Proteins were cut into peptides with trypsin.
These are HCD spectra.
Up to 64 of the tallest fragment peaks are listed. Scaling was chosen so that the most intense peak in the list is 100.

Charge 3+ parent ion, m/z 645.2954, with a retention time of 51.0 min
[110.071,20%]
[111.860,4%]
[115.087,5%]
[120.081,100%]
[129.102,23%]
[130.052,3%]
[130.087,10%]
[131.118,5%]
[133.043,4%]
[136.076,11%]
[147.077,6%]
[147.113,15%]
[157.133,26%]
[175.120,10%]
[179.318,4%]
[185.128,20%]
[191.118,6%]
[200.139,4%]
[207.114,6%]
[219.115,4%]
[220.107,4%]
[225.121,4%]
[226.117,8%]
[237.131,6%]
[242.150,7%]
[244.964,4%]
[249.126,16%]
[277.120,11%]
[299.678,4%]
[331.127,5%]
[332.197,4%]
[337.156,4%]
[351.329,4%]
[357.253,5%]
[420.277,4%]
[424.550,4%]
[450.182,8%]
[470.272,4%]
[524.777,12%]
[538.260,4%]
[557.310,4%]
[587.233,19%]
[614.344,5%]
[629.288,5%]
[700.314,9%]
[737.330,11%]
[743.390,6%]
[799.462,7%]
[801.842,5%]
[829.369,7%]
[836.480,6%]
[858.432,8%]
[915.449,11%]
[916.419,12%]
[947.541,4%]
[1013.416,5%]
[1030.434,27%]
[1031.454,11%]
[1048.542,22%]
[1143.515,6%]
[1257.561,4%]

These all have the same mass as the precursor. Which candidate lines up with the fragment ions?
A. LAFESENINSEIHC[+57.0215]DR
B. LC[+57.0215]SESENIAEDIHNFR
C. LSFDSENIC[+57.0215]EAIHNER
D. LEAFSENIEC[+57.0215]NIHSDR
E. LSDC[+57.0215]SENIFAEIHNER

Option A, LAFESENINSEIHC[+57.0215]DR. Compare the matched b and y ions: 13 for A, 1 for B, 1 for C, 6 for D and 1 for E.

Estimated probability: 99%
Peak annotations:
m/z 110.071: imm(H)
m/z 120.081: imm(F)
m/z 133.043: imm(C(cam))
m/z 157.133: a2
m/z 175.120: y1
m/z 185.128: b2
m/z 249.126: int(FE-CO)
m/z 277.120: int(FE)
m/z 331.127: int(SEN)
m/z 332.197: b3
m/z 450.182: y3
m/z 587.233: y4
m/z 629.288: y10^2+
m/z 700.314: y5
m/z 737.330: y12^2+
m/z 801.842: y13^2+
m/z 829.369: y6
m/z 1013.416: y8-NH3
m/z 1030.434: y8
m/z 1143.515: y9
m/z 1257.561: y10